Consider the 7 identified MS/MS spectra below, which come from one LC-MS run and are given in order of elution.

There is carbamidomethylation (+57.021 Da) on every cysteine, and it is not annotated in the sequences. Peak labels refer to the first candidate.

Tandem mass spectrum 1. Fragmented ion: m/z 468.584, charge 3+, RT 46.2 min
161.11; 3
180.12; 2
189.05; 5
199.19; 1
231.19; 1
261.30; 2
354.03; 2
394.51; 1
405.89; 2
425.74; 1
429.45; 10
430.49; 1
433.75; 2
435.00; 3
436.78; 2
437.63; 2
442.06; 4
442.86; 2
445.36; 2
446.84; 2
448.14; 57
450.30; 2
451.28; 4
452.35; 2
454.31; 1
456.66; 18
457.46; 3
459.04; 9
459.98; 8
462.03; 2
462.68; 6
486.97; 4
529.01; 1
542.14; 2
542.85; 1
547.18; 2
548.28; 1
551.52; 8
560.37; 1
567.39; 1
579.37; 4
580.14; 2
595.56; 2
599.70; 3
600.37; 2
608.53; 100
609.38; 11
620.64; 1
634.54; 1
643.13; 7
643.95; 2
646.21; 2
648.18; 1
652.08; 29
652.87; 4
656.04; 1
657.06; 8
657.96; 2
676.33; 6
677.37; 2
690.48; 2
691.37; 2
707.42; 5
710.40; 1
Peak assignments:
| m/z | ion |
|---|---|
| 429.45 | y7++ |
| 486.97 | y8++ +D |
| 551.52 | y9++ +E |
| 608.53 | y10++ +N |
| 652.08 | y11++ +S |
| 189.05 | b2 +TS |
| 547.18 | b5 +NED |
| 646.21 | b6 +V |
| 161.11 | a2 |
Match: TSNEDVQKEILK
ID confidence: 99%
Elemental formula: C59H102N16O23
Matched intensity: 43%
Neutral mass: 1402.730 Da
Order not shown by the fragments: Q7-K12

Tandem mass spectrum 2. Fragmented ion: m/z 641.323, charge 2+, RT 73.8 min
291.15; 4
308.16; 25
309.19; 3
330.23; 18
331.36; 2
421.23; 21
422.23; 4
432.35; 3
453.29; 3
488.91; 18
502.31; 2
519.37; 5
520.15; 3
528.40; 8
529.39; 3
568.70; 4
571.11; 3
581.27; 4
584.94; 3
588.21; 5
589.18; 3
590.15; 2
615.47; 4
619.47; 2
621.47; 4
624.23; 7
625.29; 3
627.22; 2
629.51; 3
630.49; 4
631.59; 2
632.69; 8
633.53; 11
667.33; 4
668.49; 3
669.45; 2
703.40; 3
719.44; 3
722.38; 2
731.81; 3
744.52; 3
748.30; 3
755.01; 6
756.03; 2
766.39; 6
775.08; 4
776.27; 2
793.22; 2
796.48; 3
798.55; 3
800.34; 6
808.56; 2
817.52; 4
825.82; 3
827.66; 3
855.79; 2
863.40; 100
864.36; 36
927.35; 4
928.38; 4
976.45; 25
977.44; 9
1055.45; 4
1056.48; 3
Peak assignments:
| m/z | ion |
|---|---|
| 667.33 | y5 |
| 796.48 | y6 +E |
| 927.35 | y7 +M |
| 1055.45 | y8 +Q |
Match: ILQMEEEYVK
ID confidence: 90%
Elemental formula: C57H92N12O19S
Matched intensity: 3%
Neutral mass: 1280.631 Da
Order not shown by the fragments: E6-K10

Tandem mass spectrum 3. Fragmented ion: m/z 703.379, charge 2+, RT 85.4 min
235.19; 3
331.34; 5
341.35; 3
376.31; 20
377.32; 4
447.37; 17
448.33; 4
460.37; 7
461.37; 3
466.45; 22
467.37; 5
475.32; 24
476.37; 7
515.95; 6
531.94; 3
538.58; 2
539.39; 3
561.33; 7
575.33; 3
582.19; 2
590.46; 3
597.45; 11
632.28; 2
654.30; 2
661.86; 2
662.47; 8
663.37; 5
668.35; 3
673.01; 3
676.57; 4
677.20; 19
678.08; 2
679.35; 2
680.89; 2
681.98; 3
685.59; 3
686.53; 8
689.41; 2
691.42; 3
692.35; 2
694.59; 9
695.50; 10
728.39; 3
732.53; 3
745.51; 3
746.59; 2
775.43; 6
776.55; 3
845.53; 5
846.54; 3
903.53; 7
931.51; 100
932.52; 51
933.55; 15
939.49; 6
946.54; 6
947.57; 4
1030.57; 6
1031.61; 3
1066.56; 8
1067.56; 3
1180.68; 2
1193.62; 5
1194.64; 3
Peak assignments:
| m/z | ion |
|---|---|
| 460.37 | y4 |
| 561.33 | y5 +T |
| 931.51 | y8 +PCI |
| 466.45 | y8++ |
| 1030.57 | y9 +V |
| 1193.62 | y10 +Y |
| 597.45 | y10++ |
| 376.31 | b3 +LVY |
| 475.32 | b4 +V |
| 732.53 | b6 +PC |
| 845.53 | b7 +I |
| 946.54 | b8 +T |
| 447.37 | a4 |
| 694.59 | precursor-H2O++ |
| 377.32 | b3 isotope |
| 476.37 | b4 isotope |
| 846.54 | b7 isotope |
| 932.52 | y8 isotope |
| 947.57 | b8 isotope |
| 1031.61 | y9 isotope |
| 1194.64 | y10 isotope |
Match: LVYVPCITPTSR
ID confidence: 99%
Elemental formula: C63H104N16O18S
Matched intensity: 62%
Neutral mass: 1404.743 Da
Order not shown by the fragments: L1-V2, P5-C6, P9-R12

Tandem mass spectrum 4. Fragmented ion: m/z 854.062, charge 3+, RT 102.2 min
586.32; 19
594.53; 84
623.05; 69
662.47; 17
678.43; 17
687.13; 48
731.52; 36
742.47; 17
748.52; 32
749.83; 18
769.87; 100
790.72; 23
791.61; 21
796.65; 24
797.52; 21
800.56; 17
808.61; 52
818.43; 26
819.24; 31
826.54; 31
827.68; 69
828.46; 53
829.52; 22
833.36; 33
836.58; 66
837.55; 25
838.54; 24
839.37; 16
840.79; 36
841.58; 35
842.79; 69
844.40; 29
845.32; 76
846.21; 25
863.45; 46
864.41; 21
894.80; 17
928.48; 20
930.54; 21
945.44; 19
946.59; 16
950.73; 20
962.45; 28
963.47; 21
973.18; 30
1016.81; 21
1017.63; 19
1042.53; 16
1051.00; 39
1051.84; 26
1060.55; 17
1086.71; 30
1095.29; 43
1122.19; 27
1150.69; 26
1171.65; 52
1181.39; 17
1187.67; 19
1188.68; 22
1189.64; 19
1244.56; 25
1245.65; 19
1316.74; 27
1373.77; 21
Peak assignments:
| m/z | ion |
|---|---|
| 748.52 | y6 |
| 863.45 | y7 +D |
| 962.45 | y8 +V |
| 1187.67 | y10 +PQ |
| 1244.56 | y11 +G |
| 623.05 | y11++ |
| 687.13 | y12++ +Q |
| 808.61 | y14++ +NE |
| 973.18 | y17++ +DLT |
| 1095.29 | y19++ +PF |
| 731.52 | b7 |
| 844.40 | b8 +L |
| 1188.68 | b11 +TNE |
| 1316.74 | b12 +Q |
| 1373.77 | b13 +G |
| 928.48 | b9-NH3 |
| 1042.53 | b10-NH3 |
| 594.53 | y10++ or b11++ |
| 945.44 | b9 or y8-NH3 |
| 864.41 | y7 isotope |
| 963.47 | y8 isotope |
| 1189.64 | b11 isotope |
| 1245.65 | y11 isotope |
Match: TVGNPFDLTNEQGPQVDQEQTDK
ID confidence: 99%
Elemental formula: C107H166N30O43
Matched intensity: 37%
Neutral mass: 2559.164 Da
Order not shown by the fragments: T1-N4, P5-F6, N10-E11, P14-Q15, Q18-K23

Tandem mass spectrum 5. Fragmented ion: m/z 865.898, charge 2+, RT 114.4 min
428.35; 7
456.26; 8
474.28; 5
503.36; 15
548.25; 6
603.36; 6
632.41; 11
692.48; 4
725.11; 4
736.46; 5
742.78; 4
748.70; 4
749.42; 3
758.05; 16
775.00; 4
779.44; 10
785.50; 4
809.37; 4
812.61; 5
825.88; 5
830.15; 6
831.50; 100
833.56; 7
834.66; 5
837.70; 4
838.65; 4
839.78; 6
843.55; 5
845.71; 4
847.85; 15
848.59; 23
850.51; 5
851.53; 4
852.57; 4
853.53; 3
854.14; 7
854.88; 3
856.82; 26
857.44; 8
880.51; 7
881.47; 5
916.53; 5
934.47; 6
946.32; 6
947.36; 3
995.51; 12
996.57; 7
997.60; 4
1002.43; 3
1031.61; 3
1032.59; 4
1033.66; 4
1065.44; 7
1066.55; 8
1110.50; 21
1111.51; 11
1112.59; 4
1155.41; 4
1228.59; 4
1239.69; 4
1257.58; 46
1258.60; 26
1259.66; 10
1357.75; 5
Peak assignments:
| m/z | ion |
|---|---|
| 503.36 | y4 |
| 632.41 | y5 +E |
| 779.44 | y6 +F |
| 880.51 | y7 +T |
| 995.51 | y8 +D |
| 1110.50 | y9 +D |
| 1257.58 | y10 +F |
| 758.05 | y13++ +TGV |
| 474.28 | b5 |
| 736.46 | b7 +FD |
| 1228.59 | b11 |
| 456.26 | b5-H2O |
| 603.36 | b6-H2O |
| 934.47 | b9-H2O |
| 856.82 | precursor-H2O++ |
| 881.47 | y7 isotope |
| 996.57 | y8 isotope |
| 1111.51 | y9 isotope |
| 1258.60 | y10 isotope |
Match: ESTGVFDDTFESLQR
ID confidence: 99%
Elemental formula: C74H111N19O29
Matched intensity: 42%
Neutral mass: 1729.781 Da
Order not shown by the fragments: E1-S2, T3-V5, S12-R15

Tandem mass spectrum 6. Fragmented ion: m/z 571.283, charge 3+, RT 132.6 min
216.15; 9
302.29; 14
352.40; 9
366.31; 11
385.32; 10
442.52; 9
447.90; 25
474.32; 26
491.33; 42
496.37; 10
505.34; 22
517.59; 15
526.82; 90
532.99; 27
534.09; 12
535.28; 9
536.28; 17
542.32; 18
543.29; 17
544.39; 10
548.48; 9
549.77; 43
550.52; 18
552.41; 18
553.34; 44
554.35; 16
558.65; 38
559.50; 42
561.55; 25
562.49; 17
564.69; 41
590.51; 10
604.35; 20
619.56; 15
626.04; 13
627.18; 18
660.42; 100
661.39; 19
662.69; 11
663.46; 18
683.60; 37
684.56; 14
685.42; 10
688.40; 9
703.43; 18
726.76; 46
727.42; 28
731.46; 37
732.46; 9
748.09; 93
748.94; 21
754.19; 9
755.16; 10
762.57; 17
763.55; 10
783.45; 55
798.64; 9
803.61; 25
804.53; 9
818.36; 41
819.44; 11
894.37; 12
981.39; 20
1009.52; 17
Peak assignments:
| m/z | ion |
|---|---|
| 474.32 | y4 |
| 660.42 | y5 +W |
| 731.46 | y6 +A |
| 366.31 | y6++ |
| 447.90 | y7++ +Y |
| 1009.52 | y8 +D |
| 505.34 | y8++ |
| 590.51 | y10++ +AV |
| 604.35 | b6 |
| 703.43 | b7 +V |
| 352.40 | b7++ |
| 818.36 | b8 +D |
| 981.39 | b9 +Y |
| 491.33 | b9++ |
| 526.82 | b10++ +A |
| 783.45 | b14++ |
| 726.76 | b13++ or y12++ |
| 661.39 | y5 isotope |
| 732.46 | y6 isotope |
| 819.44 | b8 isotope |
Match: TGTICAVDYAWDVLK
ID confidence: 99%
Elemental formula: C77H118N18O24S
Matched intensity: 42%
Neutral mass: 1710.827 Da
Order not shown by the fragments: T1-C5, D12-L14

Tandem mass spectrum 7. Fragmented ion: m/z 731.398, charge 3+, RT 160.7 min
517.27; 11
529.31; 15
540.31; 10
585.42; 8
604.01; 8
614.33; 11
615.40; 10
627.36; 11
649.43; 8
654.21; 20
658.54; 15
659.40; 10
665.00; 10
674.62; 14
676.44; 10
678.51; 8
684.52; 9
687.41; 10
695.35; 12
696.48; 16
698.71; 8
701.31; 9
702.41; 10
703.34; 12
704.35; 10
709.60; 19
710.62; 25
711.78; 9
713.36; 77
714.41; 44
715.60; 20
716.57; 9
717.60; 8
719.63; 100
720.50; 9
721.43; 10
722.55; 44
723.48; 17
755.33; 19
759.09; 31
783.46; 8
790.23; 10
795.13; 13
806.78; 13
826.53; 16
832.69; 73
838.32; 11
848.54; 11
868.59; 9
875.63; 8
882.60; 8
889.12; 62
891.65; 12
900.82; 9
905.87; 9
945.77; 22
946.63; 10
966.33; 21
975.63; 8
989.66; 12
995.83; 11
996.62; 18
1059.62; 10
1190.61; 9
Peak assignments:
| m/z | ion |
|---|---|
| 540.31 | y4 |
| 627.36 | y5 +S |
| 755.33 | y6 +Q |
| 759.09 | y13++ |
| 832.69 | y14++ +F |
| 889.12 | y15++ +I |
| 945.77 | y16++ +I |
| 529.31 | b5 |
| 676.44 | b6 +F |
| 719.63 | b13++ |
| 783.46 | b14++ +Q |
| 900.82 | b16++ +SF |
| 966.33 | b17++ +M |
| 710.62 | y12++ or b13-H2O++ |
| 868.59 | y7 or b8-H2O |
Match: NSTIIFPLPIDLLQSFMSR
ID confidence: 99%
Elemental formula: C101H162N24O28S
Matched intensity: 39%
Neutral mass: 2191.172 Da
Order not shown by the fragments: N1-T3, P7-L13, S18-R19

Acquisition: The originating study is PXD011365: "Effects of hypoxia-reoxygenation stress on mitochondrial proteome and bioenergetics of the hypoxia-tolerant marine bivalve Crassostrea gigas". Organism: Magallana gigas. Experimental condition: material: gill mitochondria; extract: phosphoprotein-enriched mitochondrial proteins. The protease here was trypsin. Fragmented by CID. Low-resolution MS/MS; allow 0.5 m/z on fragment masses.